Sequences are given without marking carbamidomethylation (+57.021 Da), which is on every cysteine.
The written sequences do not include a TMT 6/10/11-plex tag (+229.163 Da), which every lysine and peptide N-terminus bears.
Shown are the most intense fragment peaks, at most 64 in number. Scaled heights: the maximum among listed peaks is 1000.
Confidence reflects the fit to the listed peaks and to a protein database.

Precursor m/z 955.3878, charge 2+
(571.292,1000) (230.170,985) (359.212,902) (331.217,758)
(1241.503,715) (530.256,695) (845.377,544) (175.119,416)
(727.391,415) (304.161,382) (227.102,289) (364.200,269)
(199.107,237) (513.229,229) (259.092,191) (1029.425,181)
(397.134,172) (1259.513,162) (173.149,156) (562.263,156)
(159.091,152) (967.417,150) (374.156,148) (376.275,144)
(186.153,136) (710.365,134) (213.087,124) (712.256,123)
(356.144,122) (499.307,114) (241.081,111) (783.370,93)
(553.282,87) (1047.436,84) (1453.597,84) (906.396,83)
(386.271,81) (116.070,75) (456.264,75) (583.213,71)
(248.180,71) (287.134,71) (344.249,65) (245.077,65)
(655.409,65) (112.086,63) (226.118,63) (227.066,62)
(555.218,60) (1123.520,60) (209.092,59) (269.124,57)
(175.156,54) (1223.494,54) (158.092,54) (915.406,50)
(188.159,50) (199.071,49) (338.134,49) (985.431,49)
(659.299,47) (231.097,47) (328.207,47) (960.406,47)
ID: EPDPDS[+79.9663]DWEPEER
Estimated probability: 99%
Chemical formula: C75[13C]4H114N18[15N]O34P; Error: -0.4 ppm; Cleavages seen: 10 of 12; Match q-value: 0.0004; Protein match: Neugrin (NGRN, Q9NPE2); Species: Homo sapiens
Ions assigned:
imm R-NH3	112.086
y1-NH3	158.092
imm W	159.091
y1	175.119
int. EP-CO	199.107
int. EP-H2O	209.092
int. PD	213.087
int. EP	227.102
whole tag	230.170
int. EE-CO	231.097
int. EE-H2O	241.081
int. EE	259.092
y2-NH3	287.134
y2	304.161
a1	331.217
int. EPE-H2O	338.134
int. EPE	356.144
b1	359.212
b2	456.264
y4-NH3	513.229
y4	530.256
b3-H2O	553.282
b3	571.292
y5	659.299
b5	783.370
y6	845.377
prec-H3PO4(2+)	906.396
y7	960.406
b7-H3PO4	967.417
y8-H3PO4	1029.425
y10-H3PO4	1241.503

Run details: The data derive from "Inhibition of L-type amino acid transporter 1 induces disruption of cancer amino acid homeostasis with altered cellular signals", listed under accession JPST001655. Material from Homo sapiens was analysed. Experimental condition: material: biliary tract cancer cells; strain: KKU-100; time: 15 min; extract: Fe(III)-IMAC phosphopeptide enrichment. Enzymatic digestion was performed using trypsin. Spectrometer: Q Exactive.